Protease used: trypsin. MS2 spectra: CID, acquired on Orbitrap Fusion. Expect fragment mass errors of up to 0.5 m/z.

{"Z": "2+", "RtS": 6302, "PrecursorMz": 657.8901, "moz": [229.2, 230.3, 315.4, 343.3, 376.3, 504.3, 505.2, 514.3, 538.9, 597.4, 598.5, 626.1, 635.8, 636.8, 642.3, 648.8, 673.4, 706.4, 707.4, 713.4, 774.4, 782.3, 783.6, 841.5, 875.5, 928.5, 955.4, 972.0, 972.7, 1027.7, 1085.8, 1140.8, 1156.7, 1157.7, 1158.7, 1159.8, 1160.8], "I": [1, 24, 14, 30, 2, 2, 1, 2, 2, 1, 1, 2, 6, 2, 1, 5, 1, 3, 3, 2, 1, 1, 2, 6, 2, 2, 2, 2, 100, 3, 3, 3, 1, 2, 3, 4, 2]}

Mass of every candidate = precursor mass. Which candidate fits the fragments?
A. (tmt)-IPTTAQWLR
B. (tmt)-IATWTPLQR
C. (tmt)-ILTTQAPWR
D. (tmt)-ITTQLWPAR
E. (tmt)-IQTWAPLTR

(tmt)-IPTTAQWLR, labeled A.

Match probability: 99%
Labelled peaks: 315.4: a1+ | 343.3: b1+ | 648.8: precursor-H2O++ | 841.5: b6+ | 972.7: y8+ | 1027.7: b7+ | 1140.8: b8+